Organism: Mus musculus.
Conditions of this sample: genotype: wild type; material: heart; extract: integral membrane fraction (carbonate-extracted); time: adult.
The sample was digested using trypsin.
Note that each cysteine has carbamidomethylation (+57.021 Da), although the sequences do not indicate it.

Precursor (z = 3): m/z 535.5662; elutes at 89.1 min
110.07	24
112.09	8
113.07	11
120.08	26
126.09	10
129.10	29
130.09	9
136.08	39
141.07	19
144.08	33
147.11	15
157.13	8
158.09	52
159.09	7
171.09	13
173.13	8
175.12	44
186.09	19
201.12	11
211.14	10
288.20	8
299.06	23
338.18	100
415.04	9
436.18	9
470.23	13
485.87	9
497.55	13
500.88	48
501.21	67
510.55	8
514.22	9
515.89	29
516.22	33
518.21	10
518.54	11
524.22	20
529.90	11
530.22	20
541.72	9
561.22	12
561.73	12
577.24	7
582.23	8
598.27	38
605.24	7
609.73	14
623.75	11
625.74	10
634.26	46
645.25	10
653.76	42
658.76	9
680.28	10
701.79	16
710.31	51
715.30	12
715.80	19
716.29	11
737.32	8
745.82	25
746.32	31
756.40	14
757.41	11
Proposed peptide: NALANPLYCPDYR plus a calcium ion in place of two protons (+37.947 Da), site not determined [0.90]
Protein's organism: Mus musculus
Fragment ions:
112.09: R-NH3 immonium
136.08: Y immonium
158.09: a2+
175.12: y1+
186.09: b2+
338.18: y2+
497.55: y12+++
529.90: precursor-NH3+++
561.22: y8++
609.73: y9-NH3++
645.25: y10-NH3++
653.76: y10++
701.79: y11-NH3++
710.31: y11++
745.82: y12++
746.32: y12++ 13C